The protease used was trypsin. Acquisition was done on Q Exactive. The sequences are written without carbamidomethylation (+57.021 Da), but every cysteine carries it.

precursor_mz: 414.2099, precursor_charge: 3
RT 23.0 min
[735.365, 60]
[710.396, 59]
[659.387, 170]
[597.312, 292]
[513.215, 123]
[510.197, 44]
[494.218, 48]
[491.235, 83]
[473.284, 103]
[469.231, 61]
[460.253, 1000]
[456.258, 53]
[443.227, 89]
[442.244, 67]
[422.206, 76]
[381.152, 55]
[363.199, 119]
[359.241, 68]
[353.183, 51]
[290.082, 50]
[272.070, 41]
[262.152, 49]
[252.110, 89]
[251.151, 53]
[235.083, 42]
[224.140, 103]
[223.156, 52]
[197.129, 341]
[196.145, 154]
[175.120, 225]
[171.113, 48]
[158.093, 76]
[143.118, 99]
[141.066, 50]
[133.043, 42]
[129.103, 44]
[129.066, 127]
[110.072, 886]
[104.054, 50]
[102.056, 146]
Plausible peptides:
1. QLECLHPTSR, probability 0.99
Mass error: +3.9 ppm
Intensity explained: 67%
Cleavages seen: 6 of 9
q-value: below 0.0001
Protein match: Nicotinate phosphoribosyltransferase (HMPREF9195_00319, A0AA87TFJ3)
Precursor neutral mass: 1239.608 Da
Matched peaks: {"102.056": "imm. E", "110.072": "imm. H", "133.043": "imm. C(cam)", "158.093": "y1-NH3", "175.120": "y1", "223.156": "internal-LH-CO", "224.140": "b2-H2O", "251.151": "internal-LH", "262.152": "y2", "272.070": "internal-EC-H2O", "290.082": "internal-EC", "353.183": "b3-H2O", "363.199": "y3", "442.244": "y4-H2O", "443.227": "y4-NH3", "460.253": "y4", "491.235": "y8-H2O(2+)", "513.215": "b4-H2O", "597.312": "y5", "710.396": "y6"}
Apparently also in the isolation window: NHEEEMNALR/3 at m/z 414.86, with b2 252.110, y3 359.241, b3 381.152, y4 473.284, b4 510.197